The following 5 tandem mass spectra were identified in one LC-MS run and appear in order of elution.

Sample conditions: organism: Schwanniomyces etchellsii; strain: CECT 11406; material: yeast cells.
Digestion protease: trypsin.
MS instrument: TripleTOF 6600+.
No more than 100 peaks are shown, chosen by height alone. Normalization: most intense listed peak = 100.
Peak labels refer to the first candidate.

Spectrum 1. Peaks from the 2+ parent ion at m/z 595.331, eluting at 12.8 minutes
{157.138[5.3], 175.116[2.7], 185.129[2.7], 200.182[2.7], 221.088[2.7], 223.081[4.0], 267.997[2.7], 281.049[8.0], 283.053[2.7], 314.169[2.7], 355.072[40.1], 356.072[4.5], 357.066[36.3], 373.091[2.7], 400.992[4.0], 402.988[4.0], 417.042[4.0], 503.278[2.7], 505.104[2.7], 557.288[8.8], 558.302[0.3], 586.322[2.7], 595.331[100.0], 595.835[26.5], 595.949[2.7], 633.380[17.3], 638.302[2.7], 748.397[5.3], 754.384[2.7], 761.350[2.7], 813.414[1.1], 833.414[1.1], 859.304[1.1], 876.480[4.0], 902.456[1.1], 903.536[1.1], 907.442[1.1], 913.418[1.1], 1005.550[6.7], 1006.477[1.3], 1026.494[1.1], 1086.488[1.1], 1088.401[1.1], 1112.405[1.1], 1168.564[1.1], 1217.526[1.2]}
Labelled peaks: 175.116 y1; 633.380 y5; 748.397 y6; 876.480 y7; 1005.550 y8; 503.278 y8(2+); 185.129 b2; 314.169 b3; 557.288 b5; 902.456 b8; 586.322 precursor-H2O(2+); 595.331 precursor(2+); 595.835 precursor(2+) M+1
Assignment: AIEKDPTFIR (confidence 0.99)
PTMs: none
Calculated monoisotopic mass: 1188.6503 Da
Intensity explained: 55%

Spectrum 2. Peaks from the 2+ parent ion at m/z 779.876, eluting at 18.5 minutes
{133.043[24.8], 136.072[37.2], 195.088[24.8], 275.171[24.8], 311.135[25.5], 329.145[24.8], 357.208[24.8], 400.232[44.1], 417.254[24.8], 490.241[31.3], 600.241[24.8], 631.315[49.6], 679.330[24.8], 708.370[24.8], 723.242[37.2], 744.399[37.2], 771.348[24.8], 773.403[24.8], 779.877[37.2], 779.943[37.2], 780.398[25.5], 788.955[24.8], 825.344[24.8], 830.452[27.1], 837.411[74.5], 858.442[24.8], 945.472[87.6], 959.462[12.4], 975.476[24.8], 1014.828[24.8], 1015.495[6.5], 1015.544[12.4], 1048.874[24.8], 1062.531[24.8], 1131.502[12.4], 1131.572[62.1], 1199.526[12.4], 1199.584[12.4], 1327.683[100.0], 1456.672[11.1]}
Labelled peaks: 275.171 y2; 631.315 y6; 744.399 y7; 858.442 y8; 945.472 y9; 1131.572 y10; 1327.683 y12; 329.145 b4; 1015.495 b10; 311.135 b4-H2O
Assignment: SGSPVWSNISGPDQK (confidence 0.99)
PTMs: none
Calculated monoisotopic mass: 1557.7423 Da
Intensity explained: 36%

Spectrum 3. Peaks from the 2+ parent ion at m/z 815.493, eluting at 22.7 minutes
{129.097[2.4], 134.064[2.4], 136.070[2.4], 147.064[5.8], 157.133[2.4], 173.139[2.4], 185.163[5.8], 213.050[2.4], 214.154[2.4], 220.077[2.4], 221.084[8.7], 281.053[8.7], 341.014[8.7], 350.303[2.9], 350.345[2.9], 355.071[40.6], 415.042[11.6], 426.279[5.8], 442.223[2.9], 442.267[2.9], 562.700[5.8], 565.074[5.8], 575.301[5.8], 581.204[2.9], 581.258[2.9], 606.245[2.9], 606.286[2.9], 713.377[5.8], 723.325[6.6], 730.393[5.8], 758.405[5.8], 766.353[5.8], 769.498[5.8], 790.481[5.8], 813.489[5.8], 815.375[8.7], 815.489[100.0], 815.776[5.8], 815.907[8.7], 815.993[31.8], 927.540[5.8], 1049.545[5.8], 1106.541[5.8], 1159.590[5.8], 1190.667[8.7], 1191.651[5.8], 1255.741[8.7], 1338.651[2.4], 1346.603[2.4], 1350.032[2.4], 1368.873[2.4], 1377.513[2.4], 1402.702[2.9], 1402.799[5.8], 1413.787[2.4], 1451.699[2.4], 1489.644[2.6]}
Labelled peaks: 790.481 y7; 1190.667 y11; 1402.799 y13; 927.540 b9; 1255.741 b12; 1368.873 b13; 815.489 precursor(2+); 815.993 precursor(2+) M+1
Assignment: KVVIDTIASSLKLDK (confidence 0.90)
PTMs: none
Calculated monoisotopic mass: 1628.9713 Da
Intensity explained: 39%

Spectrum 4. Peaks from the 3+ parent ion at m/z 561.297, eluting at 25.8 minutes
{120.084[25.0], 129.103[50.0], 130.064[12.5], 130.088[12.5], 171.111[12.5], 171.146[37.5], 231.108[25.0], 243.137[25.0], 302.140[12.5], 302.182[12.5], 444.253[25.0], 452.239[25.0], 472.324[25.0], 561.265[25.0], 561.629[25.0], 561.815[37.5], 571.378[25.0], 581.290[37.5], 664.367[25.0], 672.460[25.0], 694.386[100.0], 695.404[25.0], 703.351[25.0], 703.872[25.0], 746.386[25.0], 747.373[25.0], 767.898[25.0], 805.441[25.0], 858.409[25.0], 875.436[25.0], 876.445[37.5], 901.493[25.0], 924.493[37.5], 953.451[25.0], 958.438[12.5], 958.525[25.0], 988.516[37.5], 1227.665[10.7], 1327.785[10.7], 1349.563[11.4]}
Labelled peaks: 581.290 y5; 694.386 y6; 703.872 y12(2+); 767.898 y13(2+); 746.386 b6; 875.436 b7; 988.516 b8; 129.103 y1-H2O; 130.088 y1-NH3; 858.409 b7-NH3; 120.084 imm F
Assignment: FQKVQDEILETFGK (confidence 0.90)
PTMs: none
Calculated monoisotopic mass: 1680.8723 Da
Intensity explained: 37%

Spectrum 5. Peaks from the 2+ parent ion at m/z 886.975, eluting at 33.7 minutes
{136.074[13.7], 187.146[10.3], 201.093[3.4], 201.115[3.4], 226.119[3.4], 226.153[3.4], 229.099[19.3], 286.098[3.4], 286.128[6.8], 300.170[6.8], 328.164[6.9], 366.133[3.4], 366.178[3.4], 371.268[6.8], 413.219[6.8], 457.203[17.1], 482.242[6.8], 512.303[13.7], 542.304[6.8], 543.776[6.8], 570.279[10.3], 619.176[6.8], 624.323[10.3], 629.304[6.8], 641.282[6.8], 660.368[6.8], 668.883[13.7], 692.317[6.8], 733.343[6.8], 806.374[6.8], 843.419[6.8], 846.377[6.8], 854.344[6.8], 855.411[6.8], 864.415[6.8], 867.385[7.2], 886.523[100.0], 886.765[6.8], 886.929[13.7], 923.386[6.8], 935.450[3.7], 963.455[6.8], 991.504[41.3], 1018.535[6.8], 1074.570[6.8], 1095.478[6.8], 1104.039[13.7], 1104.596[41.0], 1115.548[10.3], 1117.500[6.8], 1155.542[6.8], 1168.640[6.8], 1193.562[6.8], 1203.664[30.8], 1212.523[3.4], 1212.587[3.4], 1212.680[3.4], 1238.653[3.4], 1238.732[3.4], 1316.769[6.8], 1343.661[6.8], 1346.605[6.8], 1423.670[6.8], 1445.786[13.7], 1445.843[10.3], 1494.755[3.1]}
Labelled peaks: 991.504 y9; 1104.596 y10; 1203.664 y11; 1316.769 y12; 1445.786 y13; 328.164 b3; 457.203 b4; 570.279 b5; 1494.755 b14-NH3; 300.170 a3
Assignment: NNVEIVLPVDFVTADK (confidence 0.90)
PTMs: none
Calculated monoisotopic mass: 1771.9356 Da
Intensity explained: 27%